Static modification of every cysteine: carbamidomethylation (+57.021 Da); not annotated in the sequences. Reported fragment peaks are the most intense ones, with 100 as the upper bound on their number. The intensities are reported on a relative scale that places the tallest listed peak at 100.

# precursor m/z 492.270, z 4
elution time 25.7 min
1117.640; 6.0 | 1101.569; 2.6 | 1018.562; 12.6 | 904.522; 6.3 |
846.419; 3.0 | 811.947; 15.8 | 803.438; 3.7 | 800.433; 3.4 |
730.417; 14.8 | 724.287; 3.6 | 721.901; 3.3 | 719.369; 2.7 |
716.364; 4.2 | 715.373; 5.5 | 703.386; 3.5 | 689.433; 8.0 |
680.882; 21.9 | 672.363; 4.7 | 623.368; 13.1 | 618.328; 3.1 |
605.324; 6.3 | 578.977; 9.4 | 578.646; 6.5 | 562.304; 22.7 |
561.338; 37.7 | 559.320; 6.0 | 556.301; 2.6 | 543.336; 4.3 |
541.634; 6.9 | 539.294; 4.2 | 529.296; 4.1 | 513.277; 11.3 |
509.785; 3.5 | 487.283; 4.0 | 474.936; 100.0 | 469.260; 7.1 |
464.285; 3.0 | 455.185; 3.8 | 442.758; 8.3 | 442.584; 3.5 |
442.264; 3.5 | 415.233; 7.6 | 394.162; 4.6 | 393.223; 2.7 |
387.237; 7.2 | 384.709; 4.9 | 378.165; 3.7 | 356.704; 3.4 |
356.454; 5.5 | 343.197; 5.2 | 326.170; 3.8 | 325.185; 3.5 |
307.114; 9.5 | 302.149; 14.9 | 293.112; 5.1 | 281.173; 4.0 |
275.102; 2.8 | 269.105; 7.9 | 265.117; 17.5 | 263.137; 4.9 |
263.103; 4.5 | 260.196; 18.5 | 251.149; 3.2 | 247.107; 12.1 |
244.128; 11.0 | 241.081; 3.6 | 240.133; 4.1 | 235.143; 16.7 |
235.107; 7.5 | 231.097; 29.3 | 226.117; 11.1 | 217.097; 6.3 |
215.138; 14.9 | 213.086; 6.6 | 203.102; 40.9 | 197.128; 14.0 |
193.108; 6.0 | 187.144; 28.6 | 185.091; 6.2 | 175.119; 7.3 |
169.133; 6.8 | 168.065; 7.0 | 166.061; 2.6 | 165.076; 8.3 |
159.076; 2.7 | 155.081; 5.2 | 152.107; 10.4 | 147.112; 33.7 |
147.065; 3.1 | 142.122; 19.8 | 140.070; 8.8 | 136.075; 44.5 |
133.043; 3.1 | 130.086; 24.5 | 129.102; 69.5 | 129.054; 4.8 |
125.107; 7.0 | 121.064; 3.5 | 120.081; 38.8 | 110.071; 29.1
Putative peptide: LTEYVDKVNSQKPGFIK, high, 99%
Modifications: none | Share of listed intensity explained: 46% | Bonds covered: 14 of 16 | Precursor neutral mass: 1965.051 Da | Order taken from the database: S10-Q11, G14-F15
Ions assigned:
147.112: y1
260.196: y2
464.285: y4
561.338: y5
281.173: y5++
689.433: y6
904.522: y8
1018.562: y9
509.785: y9++
1117.640: y10
559.320: y10++
623.368: y11++
680.882: y12++
730.417: y13++
487.283: y13+++
811.947: y14++
541.634: y14+++
618.328: y16+++
215.138: b2
129.102: y1-H2O
130.086: y1-NH3
672.363: y12-NH3++
721.901: y13-NH3++
803.438: y14-NH3++
197.128: b2-H2O
326.170: b3-H2O
187.144: a2
302.149: internal PGF
343.197: internal VDK
378.165: internal YVD
394.162: internal TEY
415.233: internal PGFI
442.264: internal VDKV
120.081: imm(F)
136.075: imm(Y)

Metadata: The biological source of the sample is Homo sapiens. The sample: material: urine; clinical group: healthy; extract: protein fraction (ultrafiltration retentate, digested); fraction: fraction 7-9; method: LC-MS/MS, Q Exactive. Method used for fragmentation: HCD.